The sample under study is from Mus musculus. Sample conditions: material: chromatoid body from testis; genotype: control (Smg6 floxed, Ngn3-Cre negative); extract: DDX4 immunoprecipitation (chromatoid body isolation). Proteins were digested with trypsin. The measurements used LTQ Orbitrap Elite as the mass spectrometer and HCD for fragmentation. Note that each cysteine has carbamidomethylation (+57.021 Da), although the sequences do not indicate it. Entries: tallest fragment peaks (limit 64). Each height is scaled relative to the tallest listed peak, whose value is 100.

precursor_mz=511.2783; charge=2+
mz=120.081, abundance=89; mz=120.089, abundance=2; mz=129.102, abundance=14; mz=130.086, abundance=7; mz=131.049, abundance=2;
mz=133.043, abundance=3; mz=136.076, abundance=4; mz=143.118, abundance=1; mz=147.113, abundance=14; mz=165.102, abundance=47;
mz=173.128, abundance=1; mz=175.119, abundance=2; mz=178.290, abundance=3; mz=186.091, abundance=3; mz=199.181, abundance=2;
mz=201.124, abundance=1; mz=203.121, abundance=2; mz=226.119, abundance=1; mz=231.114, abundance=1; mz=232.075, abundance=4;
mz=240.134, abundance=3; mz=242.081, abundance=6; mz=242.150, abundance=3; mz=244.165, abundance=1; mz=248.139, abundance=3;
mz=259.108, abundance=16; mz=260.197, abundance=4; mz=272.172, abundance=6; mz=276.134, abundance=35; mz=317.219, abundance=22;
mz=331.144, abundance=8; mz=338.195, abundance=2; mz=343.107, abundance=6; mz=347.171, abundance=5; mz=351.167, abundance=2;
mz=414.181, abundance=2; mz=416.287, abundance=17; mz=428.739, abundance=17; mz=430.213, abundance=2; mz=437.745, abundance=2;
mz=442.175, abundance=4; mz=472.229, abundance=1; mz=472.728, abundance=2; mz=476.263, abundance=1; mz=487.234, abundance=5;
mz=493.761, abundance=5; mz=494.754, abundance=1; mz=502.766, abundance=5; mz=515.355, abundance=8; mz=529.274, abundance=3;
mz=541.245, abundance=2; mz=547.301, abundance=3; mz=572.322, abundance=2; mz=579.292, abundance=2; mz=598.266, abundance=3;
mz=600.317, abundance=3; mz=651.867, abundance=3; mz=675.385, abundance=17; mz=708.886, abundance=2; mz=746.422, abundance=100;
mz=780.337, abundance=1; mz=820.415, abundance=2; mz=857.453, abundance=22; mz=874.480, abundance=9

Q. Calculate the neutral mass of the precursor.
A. 1020.542 Da, the result of (m/z minus 1.00728) times 2.

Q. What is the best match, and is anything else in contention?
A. FQACVVGLK
Estimated confidence: 0.99
Other candidates: none close

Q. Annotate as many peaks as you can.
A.
- 147.113: y(1)
- 260.197: y(2)
- 317.219: y(3)
- 416.287: y(4)
- 515.355: y(5)
- 675.385: y(6)
- 338.195: y(6)++
- 746.422: y(7)
- 874.480: y(8)
- 437.745: y(8)++
- 276.134: b(2)
- 347.171: b(3)
- 129.102: y(1)-H2O
- 130.086: y(1)-NH3
- 857.453: y(8)-NH3
- 259.108: b(2)-NH3
- 248.139: a(2)
- 502.766: p-NH3++
- 232.075: internal-AC
- 331.144: internal-ACV
- 430.213: internal-ACVV
- 120.081: imm(F)
- 133.043: imm(C(cam))

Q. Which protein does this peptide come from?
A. Tudor domain-containing protein 1 (Tdrd1, Q99MV1), residues 842 to 850.

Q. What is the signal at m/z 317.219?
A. The identity of the m/z 317.219 peak is y(3): the last 3 residues (GLK), charge 1+.

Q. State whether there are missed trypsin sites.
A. There are none.